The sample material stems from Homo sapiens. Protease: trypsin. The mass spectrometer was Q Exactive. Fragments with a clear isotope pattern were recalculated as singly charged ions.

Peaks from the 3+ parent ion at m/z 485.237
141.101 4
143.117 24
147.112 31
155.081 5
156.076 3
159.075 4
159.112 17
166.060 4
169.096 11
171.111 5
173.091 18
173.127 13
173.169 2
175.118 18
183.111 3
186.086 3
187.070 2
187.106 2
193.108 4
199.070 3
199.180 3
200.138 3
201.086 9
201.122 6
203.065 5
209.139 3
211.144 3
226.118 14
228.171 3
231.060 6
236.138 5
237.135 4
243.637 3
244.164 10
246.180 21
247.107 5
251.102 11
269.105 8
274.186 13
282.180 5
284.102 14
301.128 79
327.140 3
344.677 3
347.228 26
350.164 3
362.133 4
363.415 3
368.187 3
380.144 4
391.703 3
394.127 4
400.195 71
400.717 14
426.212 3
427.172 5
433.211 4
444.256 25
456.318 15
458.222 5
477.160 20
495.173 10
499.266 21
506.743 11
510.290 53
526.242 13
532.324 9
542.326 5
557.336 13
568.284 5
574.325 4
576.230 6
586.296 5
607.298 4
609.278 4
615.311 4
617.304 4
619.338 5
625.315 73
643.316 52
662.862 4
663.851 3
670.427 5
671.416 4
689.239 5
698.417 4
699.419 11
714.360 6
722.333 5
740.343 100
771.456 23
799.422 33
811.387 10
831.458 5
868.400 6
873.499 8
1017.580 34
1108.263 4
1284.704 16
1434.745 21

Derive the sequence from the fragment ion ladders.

Precursor m/z = 485.237, charge = 3+, neutral mass = 1452.689 Da.

y ladder, read from the C-terminal end, beginning with water plus a proton (19.018):
y1 147.112: +128.094 = K
y2 246.180: +99.068 = V
y3 347.228: +101.048 = T
y4 510.290: +163.062 = Y
y5 625.315: +115.025 = D
y6 740.343: +115.028 = D
y7 811.387: +71.044 = A
y8 868.400: +57.013 = G
Subtract the last y ion from the whole peptide (MH+): 585.30 = a gap, left open

b ions: N-terminus first, starting mass one proton (1.007):
b2 301.128: +300.121 = a gap (could be H + Y, or N + W, in either order)
b3 400.195: +99.067 = V
b4 499.266: +99.071 = V
b5 586.296: +87.030 = S
b6 643.316: +57.020 = G
b7 714.360: +71.044 = A

From these steps alone: [gap 300.121]VVSGADDYTVK.

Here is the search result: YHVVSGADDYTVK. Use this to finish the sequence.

300.121: YH, 300.122 by calculation
Total: 1452.689 Da calculated, 1452.689 Da from the precursor.

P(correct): 0.99
What each peak is:
y1	147.112
int. AD-CO	159.075
int. VS-CO	159.112
int. VS-H2O	169.096
int. TV-CO	173.127
int. TV-H2O	183.111
int. AD	187.070
int. VS	187.106
int. TV	201.122
int. DD-CO	203.065
int. HV-CO	209.139
y2-H2O	228.171
int. DD	231.060
int. HV	237.135
y2	246.180
b2	301.128
y3	347.228
int. DYT-H2O	362.133
int. DYT	380.144
b3	400.195
int. DDYT	495.173
b4	499.266
y4	510.290
b5-H2O	568.284
b5	586.296
y5	625.315
b6	643.316
b7	714.360
y6-H2O	722.333
y6	740.343
y7	811.387
y8	868.400